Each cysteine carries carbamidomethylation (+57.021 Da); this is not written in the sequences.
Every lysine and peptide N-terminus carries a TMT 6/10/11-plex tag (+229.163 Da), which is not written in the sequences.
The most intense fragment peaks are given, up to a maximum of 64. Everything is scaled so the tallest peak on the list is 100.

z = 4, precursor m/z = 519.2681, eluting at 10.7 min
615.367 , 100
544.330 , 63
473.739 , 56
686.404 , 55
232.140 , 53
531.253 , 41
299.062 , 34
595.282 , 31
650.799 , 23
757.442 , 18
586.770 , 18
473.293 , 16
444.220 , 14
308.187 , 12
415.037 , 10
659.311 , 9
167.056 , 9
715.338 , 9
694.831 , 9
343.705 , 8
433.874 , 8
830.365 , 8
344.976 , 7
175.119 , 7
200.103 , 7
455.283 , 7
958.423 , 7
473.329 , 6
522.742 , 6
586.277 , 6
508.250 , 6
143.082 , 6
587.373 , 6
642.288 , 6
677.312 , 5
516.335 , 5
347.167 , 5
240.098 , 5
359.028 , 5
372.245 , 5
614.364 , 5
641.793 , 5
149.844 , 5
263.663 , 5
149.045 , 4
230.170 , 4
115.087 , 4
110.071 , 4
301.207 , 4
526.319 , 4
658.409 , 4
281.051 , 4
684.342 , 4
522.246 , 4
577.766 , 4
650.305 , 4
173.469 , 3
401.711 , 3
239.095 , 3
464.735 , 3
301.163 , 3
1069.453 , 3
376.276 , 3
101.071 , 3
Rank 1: AATAAAAQQN[Deamidated]GSTTRPN[Deamidated]GR [very strong, 99%]
PTMs: deamidation on N10 and deamidation on N17 | Elemental formula: C80[13C]4H141N28[15N]O32 | Calculated mass: 2073.0402 Da | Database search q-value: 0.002 | Observed mass: 2073.043 Da
Matched peaks: [(175.119, "y1+"), (232.140, "y2+"), (347.167, "y3+"), (444.220, "y4+"), (401.711, "y7++"), (473.739, "y9++"), (531.253, "y10++"), (595.282, "y11++"), (659.311, "y12++"), (694.831, "y13++"), (301.207, "b1+"), (372.245, "b2+"), (473.293, "b3+"), (544.330, "b4+"), (615.367, "b5+"), (686.404, "b6+"), (757.442, "b7+"), (684.342, "y6-NH3+"), (464.735, "y9-H2O++"), (522.246, "y10-H2O++"), (522.742, "y10-NH3++"), (586.277, "y11-H2O++"), (586.770, "y11-NH3++"), (650.305, "y12-H2O++"), (650.799, "y12-NH3++"), (455.283, "b3-H2O+"), (526.319, "b4-H2O+"), (516.335, "a4+"), (587.373, "a5+"), (658.409, "a6+"), (115.087, "int(AA-CO)"), (143.082, "int(AA)"), (200.103, "int(AQ)"), (101.071, "immonium Q"), (230.170, "whole tag")]

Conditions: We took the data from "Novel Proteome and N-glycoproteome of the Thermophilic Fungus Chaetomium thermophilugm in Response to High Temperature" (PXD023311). The specimen is from Thermochaetoides thermophila. Recorded for this sample: strain: CGMCC 3.17990; material: mycelium; medium: CCM medium; time: 3 days growth; temperature: 30, 50 and 55 °C mixed in one TMT set; fraction: 4. Protease for the digest: trypsin. MS/MS on Q Exactive Plus, fragmentation by HCD.